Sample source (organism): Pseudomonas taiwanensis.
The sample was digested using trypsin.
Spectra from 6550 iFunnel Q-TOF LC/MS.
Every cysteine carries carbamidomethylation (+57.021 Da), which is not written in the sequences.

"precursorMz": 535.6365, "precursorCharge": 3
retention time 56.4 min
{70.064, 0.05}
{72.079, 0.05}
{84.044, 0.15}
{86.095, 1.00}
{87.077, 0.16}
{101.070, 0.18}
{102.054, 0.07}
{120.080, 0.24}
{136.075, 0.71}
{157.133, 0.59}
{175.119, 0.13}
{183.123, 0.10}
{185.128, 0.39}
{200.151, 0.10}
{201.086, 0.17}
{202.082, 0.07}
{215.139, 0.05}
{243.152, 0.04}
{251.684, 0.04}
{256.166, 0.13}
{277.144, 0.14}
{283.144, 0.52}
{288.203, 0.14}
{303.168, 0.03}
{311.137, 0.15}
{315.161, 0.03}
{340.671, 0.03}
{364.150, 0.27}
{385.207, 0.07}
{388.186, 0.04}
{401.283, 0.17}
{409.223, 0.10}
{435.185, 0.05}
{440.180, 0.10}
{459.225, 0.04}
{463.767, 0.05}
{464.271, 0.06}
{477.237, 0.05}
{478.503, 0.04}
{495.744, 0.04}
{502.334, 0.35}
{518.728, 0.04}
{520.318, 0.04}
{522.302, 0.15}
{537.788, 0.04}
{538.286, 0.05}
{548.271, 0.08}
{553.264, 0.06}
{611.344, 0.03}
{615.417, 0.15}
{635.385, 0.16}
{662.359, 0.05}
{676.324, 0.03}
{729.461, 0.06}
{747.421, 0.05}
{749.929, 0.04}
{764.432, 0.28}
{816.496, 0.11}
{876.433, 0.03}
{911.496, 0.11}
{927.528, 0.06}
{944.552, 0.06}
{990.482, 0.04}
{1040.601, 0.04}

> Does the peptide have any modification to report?
No reportable modification.

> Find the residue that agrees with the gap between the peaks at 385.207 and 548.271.
The residue matching the gap of 163.064 is tyrosine (Y), residue mass 163.063.

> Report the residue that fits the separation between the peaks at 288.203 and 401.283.
The gap comes to 113.080. The residue that fits is leucine or isoleucine (L/I), residue mass 113.084.

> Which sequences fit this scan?
1) AIAEYLQSNITLLR [0.99]

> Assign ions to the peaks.
84.044 (imm. E-H2O), 86.095 (imm. L/I), 101.070 (imm. Q), 102.054 (imm. E), 136.075 (imm. Y), 157.133 (a2), 175.119 (y1), 185.128 (b2), 201.086 (internal AE), 202.082 (internal SN), 215.139 (internal IT), 256.166 (b3), 288.203 (y2), 364.150 (internal AEY), 385.207 (b4), 401.283 (y3), 464.271 (y8-NH3(2+)), 477.237 (internal IAEY), 502.334 (y4), 520.318 (y9-H2O(2+)), 548.271 (b5), 615.417 (y5), 729.461 (y6), 816.496 (y7), 927.528 (y8-NH3), 944.552 (y8), 990.482 (b9), 1040.601 (y9-NH3)